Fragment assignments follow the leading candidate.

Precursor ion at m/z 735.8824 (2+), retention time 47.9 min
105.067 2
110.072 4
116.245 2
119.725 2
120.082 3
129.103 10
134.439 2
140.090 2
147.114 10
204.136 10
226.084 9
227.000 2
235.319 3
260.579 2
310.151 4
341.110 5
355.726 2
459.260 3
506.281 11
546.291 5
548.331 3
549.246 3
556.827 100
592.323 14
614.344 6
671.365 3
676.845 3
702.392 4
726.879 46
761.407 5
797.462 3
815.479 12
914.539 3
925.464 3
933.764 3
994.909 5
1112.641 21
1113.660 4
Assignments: 147.114 -> y(1) | 204.136 -> y(2) | 459.260 -> y(5) | 546.291 -> y(6) | 702.392 -> y(7) | 815.479 -> y(8) | 914.539 -> y(9) | 1112.641 -> y(11) | 556.827 -> y(11)++ | 614.344 -> y(12)++ | 671.365 -> y(13)++ | 925.464 -> b(8) | 129.103 -> y(1)-H2O | 797.462 -> y(8)-H2O | 226.084 -> b(2)-H2O | 341.110 -> b(3)-H2O | 726.879 -> precursor-H2O++
Best candidate: ENDPTVLRSPSAGK
Chance of being right: 0.99
Could also be: none
Modified residues: none
Molecular formula: C61H103N19O23
Theoretical neutral mass: 1469.7474 Da
Intensity explained: 75%
From protein: Acetyl-CoA carboxylase 2 (Acacb, E9Q4Z2)
Residues: 881-894
Species: Mus musculus
Precursor neutral mass: 1469.750 Da
Order not fixed by the main ion series: P4-T5, P10-A12

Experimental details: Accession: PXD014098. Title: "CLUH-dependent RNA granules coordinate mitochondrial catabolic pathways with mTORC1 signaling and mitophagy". Sample from Mus musculus. The protein sample was treated with trypsin for digestion. The peptide ions were fragmented by HCD; the mass spectrometer was Q Exactive.